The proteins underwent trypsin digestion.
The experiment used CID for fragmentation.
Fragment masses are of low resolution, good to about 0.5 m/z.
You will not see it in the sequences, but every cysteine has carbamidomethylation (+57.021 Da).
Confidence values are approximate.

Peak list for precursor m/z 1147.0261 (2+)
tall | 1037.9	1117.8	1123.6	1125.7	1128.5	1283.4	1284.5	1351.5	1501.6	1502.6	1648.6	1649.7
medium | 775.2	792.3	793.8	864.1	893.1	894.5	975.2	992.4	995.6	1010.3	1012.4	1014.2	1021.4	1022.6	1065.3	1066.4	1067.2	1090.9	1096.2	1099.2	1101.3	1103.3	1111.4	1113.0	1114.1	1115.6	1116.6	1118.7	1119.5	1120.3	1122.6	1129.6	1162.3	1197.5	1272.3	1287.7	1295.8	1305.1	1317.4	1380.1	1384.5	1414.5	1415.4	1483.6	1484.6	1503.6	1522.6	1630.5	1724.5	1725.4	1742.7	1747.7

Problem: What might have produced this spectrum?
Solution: AEGSSNVFSMFDQTQIQEFK, 99%

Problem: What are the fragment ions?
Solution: 792.3 y_6+; 1021.4 y_8+; 1283.4 y_10+; 1414.5 y_11+; 1501.6 y_12+; 1648.6 y_13+; 1747.7 y_14+; 1111.4 y_19++; 1010.3 b_10+; 1272.3 b_12+; 1742.7 b_16+; 1119.5 y_9-NH3+; 775.2 b_8-NH3+ or y_6-NH3+; 1483.6 y_12-H2O+ or b_14-H2O+; 1120.3 y_9-NH3+ M+1; 1284.5 y_10+ M+1; 1415.4 y_11+ M+1; 1502.6 y_12+ M+1; 1649.7 y_13+ M+1